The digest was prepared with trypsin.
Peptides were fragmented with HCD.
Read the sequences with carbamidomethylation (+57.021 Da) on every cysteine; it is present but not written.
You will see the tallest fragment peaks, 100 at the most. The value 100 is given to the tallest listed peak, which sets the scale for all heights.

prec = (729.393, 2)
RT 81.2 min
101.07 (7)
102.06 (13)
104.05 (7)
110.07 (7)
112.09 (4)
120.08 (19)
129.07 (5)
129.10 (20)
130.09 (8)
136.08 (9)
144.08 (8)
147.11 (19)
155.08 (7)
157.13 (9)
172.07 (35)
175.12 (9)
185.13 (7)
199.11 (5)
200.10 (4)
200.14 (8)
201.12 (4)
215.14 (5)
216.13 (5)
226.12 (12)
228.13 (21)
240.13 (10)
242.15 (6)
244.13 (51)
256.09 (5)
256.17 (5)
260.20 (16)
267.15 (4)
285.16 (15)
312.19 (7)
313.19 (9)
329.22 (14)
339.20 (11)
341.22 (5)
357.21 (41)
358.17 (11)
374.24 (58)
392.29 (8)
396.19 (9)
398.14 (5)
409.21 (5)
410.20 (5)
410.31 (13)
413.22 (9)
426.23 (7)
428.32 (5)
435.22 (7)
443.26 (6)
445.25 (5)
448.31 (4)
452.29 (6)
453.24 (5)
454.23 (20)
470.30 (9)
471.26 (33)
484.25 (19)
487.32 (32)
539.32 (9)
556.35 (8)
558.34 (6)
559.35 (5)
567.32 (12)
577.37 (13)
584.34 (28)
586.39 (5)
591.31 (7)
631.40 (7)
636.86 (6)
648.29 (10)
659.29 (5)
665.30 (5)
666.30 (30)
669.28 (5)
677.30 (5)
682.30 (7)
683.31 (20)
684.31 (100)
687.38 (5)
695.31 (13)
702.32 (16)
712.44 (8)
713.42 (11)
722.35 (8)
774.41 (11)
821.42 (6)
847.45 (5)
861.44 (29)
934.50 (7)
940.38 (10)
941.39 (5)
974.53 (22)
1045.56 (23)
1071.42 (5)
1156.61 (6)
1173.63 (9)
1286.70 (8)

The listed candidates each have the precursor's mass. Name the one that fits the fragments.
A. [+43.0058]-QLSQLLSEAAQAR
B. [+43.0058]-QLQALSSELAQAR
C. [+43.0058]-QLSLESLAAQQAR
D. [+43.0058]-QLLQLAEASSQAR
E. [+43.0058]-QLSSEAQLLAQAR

B, that is, [+43.0058]-QLQALSSELAQAR.

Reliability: high
Fragment matches: 172.07 b1 | 861.44 y8 | 1045.56 y10 | 974.53 y9 | 484.25 b4 | 285.16 b2 | 102.06 immonium E | 774.41 y7 | 1173.63 y11 | 175.12 y1 | 413.22 b3 | 396.19 b3-NH3 | 144.08 a1 | 1286.70 y12 | 101.07 immonium Q | 558.34 y5 | 1156.61 y11-NH3 | 687.38 y6 | 445.25 y4 | 112.09 immonium R-NH3 | 267.15 b2-H2O